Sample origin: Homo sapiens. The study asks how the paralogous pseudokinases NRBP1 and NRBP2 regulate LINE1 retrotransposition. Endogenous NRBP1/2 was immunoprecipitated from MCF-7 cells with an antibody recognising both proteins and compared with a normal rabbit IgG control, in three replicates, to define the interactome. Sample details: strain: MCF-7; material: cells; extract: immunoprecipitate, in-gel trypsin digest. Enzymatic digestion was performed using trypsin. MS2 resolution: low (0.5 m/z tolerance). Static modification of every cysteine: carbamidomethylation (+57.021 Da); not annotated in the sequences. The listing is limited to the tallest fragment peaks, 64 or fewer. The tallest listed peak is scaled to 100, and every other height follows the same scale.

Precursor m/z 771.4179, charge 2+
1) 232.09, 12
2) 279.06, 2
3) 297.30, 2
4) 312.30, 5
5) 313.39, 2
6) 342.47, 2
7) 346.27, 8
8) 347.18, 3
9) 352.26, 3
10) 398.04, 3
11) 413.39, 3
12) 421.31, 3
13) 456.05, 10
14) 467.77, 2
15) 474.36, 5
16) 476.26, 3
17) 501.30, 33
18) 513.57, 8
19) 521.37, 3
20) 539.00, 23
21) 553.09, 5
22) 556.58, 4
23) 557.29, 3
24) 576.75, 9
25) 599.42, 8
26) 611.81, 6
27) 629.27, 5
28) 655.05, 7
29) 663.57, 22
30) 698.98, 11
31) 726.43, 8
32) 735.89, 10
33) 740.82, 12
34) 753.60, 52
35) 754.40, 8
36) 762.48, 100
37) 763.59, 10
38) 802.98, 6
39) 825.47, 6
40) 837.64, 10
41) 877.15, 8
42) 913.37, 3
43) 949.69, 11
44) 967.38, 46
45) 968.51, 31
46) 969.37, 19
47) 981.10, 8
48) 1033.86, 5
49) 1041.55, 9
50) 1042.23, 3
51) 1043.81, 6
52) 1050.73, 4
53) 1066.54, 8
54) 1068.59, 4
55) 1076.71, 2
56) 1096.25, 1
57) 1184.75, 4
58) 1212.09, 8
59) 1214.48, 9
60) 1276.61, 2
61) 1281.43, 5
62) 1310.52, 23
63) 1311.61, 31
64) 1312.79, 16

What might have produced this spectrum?
SEEKTPIKKPGDGR 99%

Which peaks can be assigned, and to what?
precursor-H2O++ 762.48; y9+ 967.38; y5+ 501.30; y9+ isotope 968.51; b12+ 1310.52; y12++ 663.57; y2+ 232.09; b4-H2O+ 456.05; b9+ 1041.55; b3+ 346.27; y6+ 629.27; b4+ 474.36; y10+ 1068.59; b5-H2O+ 557.29; b8+ 913.37

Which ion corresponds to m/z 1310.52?
The identity of the m/z 1310.52 peak is b12+: the first 12 residues (SEEKTPIKKPGD), charge 1+.

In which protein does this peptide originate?
Double-stranded RNA-binding protein Staufen homolog 1 (STAU1, O95793), residues 368 to 381.

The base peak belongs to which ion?
m/z 762.48 is due to precursor-H2O++, that is, the whole peptide after loss of water.